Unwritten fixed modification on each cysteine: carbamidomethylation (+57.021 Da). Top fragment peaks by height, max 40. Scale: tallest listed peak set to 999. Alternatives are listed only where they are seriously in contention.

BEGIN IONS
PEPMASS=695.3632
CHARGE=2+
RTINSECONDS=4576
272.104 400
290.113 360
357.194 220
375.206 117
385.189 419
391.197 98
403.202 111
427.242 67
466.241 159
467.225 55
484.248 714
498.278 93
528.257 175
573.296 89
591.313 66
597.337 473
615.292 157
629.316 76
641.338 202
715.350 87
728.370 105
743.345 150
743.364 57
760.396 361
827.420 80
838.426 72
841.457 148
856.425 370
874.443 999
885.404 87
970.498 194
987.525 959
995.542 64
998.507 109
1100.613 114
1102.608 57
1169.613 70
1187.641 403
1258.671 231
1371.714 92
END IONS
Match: MASIINYIHSQL
Estimated probability: 99%
Molecular formula: C62H100N16O18S | From protein: Hypothetical lipoprotein (Fjoh_2192, A5FHU7) | Precursor neutral mass: 1388.712 Da | Residues whose order the peaks leave open: H9-L12
Assignments: [(272.104, "b3-H2O"), (290.113, "b3"), (375.206, "a4"), (385.189, "b4-H2O"), (391.197, "INY internal"), (403.202, "b4"), (466.241, "y4-H2O"), (467.225, "y4-NH3"), (484.248, "y4"), (498.278, "b5-H2O"), (528.257, "NYIH internal"), (597.337, "y5"), (743.364, "y6-NH3"), (760.396, "y6"), (856.425, "y7-H2O"), (874.443, "y7"), (970.498, "y8-NH3"), (987.525, "y8"), (1100.613, "y9"), (1169.613, "y10-H2O"), (1187.641, "y10"), (1258.671, "y11")]

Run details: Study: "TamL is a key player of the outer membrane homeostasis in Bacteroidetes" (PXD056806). The material is from Flavobacterium johnsoniae. Sample conditions: medium: CYE medium. Protease for the digest: trypsin. Instrument for these spectra: timsTOF Pro.